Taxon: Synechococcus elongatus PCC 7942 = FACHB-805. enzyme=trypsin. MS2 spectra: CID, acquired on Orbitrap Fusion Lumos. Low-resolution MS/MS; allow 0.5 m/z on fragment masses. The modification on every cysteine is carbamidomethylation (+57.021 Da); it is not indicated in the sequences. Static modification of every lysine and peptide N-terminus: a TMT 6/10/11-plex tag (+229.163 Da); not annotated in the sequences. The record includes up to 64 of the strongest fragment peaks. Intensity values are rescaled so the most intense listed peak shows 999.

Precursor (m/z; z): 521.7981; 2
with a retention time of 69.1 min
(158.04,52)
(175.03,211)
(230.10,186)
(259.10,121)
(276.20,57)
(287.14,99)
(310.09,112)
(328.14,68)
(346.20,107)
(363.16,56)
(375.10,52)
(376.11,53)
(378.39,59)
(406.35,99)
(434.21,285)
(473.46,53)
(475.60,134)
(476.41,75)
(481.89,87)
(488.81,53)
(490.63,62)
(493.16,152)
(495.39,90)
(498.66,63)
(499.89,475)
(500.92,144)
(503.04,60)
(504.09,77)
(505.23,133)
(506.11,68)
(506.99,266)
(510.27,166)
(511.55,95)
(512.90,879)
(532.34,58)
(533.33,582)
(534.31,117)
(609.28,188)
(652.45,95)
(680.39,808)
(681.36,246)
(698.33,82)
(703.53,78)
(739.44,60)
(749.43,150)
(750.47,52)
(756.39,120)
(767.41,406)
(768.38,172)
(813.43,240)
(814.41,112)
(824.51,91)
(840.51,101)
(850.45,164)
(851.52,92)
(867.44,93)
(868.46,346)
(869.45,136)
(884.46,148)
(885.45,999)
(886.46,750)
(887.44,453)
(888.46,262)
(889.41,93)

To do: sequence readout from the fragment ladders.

The 2+ precursor at m/z 521.7981 corresponds to a neutral mass of 1041.582 Da.

For the y series, read from the C-terminus and start from water plus a proton (19.018):
y1 175.03: +156.01 = R
y2 276.20: +101.17 = T
y3 363.16: +86.96 = S
y4 510.27: +147.11 = F
y5 609.28: +99.01 = V
y6 756.39: +147.11 = F
The whole peptide (MH+) lies 286.20 above the last y ion, matching G with the terminal +229.16

b ions in order from the N-terminus, measured from a proton (1.007):
b1 287.14: +286.13 = G with the terminal +229.16
b2 434.21: +147.07 = F
b3 533.33: +99.12 = V
b4 680.39: +147.06 = F
b5 767.41: +87.02 = S
b6 868.46: +101.05 = T
From the final b ion to the whole peptide (MH+ minus water): 156.12 = R

The spectrum is assigned to GFVFSTR, calculated mass 1041.581 Da.

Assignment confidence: near certain, 99%
Assignments: precursor-H2O 2+ 512.90, b4 680.39, b3 533.33, b5 767.41, b6 868.46, b2 434.21, b4 M+1 681.36, y1 175.03, y5 609.28, b5 M+1 768.38, y4 510.27, b6-H2O 850.45, b5-H2O 749.43, b6 M+1 869.45, a3 505.23, a1 or y2-NH3 259.10, y6 756.39, b3 M+1 534.31, y3-NH3 346.20, a6 840.51, b1 287.14, b6-H2O M+1 851.52, y2 276.20, y3 363.16, b5-H2O M+1 750.47, y1-NH3 158.04